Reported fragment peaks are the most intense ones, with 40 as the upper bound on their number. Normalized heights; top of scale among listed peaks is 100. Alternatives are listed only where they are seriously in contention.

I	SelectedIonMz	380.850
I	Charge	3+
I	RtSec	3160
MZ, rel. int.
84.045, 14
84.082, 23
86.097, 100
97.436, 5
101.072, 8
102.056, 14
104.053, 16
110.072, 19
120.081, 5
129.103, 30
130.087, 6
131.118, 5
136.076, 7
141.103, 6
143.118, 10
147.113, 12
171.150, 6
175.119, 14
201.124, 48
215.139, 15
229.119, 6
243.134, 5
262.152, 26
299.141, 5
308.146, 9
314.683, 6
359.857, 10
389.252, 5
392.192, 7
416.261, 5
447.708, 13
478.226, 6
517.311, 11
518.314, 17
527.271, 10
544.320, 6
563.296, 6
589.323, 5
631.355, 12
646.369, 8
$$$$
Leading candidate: DLEPAHTDSR - secure, 99%
Chemical formula: C46H73N15O19 | Calculated monoisotopic mass: 1139.5207 Da | Matched intensity: 56% | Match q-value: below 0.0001 | Protein: SURP and G-patch domain-containing protein 2 (Sugp2, Q8CH09) | Protein's organism: Mus musculus | Neutral mass: 1139.528 Da
Marked peaks: 86.097 immonium L/I, 201.124 a2, 262.152 y2, 110.072 immonium H, 215.139 internal LE-CO, 84.045 immonium E-H2O, 102.056 immonium E, 175.119 y1, 447.708 y8-H2O(2+), 308.146 y5(2+), 392.192 y7(2+), 229.119 b2, 478.226 y4, 243.134 internal LE, 299.141 y5-H2O(2+)

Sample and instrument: Sample: Mus musculus. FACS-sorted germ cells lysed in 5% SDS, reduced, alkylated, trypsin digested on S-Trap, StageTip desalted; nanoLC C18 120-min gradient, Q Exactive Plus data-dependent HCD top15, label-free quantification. Digestion: trypsin. Tandem mass spectra were obtained on Q Exactive Plus by means of HCD fragmentation.